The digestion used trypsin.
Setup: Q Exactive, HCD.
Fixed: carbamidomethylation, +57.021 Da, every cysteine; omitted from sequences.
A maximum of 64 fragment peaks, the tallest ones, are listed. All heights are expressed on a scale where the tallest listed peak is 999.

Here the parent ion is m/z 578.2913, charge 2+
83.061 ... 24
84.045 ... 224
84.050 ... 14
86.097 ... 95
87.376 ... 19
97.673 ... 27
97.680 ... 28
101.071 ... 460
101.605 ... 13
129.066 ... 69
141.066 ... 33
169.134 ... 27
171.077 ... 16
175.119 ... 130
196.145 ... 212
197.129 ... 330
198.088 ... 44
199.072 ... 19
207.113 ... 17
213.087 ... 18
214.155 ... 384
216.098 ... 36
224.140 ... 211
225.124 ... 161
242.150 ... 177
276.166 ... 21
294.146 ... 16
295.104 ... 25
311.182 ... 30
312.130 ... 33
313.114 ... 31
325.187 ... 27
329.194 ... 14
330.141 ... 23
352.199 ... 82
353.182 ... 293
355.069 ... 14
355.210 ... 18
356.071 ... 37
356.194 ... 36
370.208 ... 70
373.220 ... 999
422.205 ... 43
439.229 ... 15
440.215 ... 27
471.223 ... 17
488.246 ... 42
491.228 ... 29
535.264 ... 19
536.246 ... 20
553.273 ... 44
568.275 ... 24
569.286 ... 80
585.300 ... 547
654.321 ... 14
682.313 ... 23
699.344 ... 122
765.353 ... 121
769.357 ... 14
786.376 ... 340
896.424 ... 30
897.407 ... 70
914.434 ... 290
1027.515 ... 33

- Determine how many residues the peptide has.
  It has 10 residues.

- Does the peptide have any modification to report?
  No.

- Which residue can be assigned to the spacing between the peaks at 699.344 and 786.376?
  Spacing 87.032 -> serine (S), residue mass 87.032.

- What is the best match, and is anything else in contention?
  QLQSNPDPTR
Reliability: 99%

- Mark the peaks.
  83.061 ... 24 ?
84.045 ... 224 imm. Q-NH3
84.050 ... 14 ?
86.097 ... 95 imm. L/I
87.376 ... 19 ?
97.673 ... 27 ?
97.680 ... 28 ?
101.071 ... 460 a1
101.605 ... 13 ?
129.066 ... 69 ?
141.066 ... 33 ?
169.134 ... 27 ?
171.077 ... 16 ?
175.119 ... 130 y1
196.145 ... 212 ?
197.129 ... 330 ?
198.088 ... 44 int(QS-H2O)
199.072 ... 19 ?
207.113 ... 17 ?
213.087 ... 18 int(PD)
214.155 ... 384 a2
216.098 ... 36 int(QS)
224.140 ... 211 b2-H2O
225.124 ... 161 b2-NH3
242.150 ... 177 b2
276.166 ... 21 y2
294.146 ... 16 ?
295.104 ... 25 ?
311.182 ... 30 ?
312.130 ... 33 int(QSN-H2O)
313.114 ... 31 ?
325.187 ... 27 ?
329.194 ... 14 ?
330.141 ... 23 int(QSN)
352.199 ... 82 b3-H2O
353.182 ... 293 b3-NH3
355.069 ... 14 ?
355.210 ... 18 y3-H2O
356.071 ... 37 ?
356.194 ... 36 y3-NH3
370.208 ... 70 b3
373.220 ... 999 y3
422.205 ... 43 ?
439.229 ... 15 b4-H2O
440.215 ... 27 b4-NH3
471.223 ... 17 y4-NH3
488.246 ... 42 y4
491.228 ... 29 ?
535.264 ... 19 ?
536.246 ... 20 ?
553.273 ... 44 b5-H2O
568.275 ... 24 y5-NH3
569.286 ... 80 parent-H2O^2
585.300 ... 547 y5
654.321 ... 14 ?
682.313 ... 23 y6-NH3
699.344 ... 122 y6
765.353 ... 121 b7-H2O
769.357 ... 14 ?
786.376 ... 340 y7
896.424 ... 30 y8-H2O
897.407 ... 70 y8-NH3
914.434 ... 290 y8
1027.515 ... 33 y9

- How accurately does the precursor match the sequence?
  Expected m/z 578.2913; deviation 0.0 ppm.

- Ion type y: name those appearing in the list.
  y1, y2, y3, y4, y5, y6, y7, y8 and y9.

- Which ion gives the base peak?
  Identity of m/z 373.220: y3 - the last 3 residues (PTR), charge 1+.

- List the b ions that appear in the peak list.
  b2 and b3.